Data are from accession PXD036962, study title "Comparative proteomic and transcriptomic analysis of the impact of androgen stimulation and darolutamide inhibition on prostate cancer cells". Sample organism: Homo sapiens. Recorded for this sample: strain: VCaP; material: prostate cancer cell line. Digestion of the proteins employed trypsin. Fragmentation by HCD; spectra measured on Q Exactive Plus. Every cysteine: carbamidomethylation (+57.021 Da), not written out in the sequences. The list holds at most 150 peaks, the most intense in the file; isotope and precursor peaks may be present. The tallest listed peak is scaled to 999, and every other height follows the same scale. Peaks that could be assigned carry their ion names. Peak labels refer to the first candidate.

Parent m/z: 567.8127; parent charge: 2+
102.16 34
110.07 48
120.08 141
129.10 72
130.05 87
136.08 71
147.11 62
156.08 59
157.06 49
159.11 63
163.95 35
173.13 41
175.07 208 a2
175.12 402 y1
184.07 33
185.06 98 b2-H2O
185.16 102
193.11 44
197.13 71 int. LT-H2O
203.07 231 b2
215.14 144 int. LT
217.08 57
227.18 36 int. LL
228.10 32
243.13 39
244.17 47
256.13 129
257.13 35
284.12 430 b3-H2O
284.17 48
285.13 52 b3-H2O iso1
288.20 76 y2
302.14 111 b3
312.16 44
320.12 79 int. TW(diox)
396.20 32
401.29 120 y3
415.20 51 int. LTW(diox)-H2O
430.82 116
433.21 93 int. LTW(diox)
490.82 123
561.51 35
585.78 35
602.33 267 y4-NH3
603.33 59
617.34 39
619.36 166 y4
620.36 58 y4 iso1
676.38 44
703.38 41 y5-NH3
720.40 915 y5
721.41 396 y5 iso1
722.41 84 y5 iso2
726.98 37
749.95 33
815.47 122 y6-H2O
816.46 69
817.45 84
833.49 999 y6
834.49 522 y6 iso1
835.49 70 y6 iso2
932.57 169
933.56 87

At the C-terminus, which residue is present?
Arginine, i.e. R.

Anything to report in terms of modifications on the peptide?
Yes: dioxidation on W6.

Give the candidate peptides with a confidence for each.
DSVLTW(diox)LLR, 90%

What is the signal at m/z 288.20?
You are looking at y2 at m/z 288.20, which corresponds to the last 2 residues (LR), charge 1+.

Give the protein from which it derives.
Kinesin-like protein KIF1A (KIF1A, Q12756), residues 308 to 316; it is shared, with other genes numbering 1.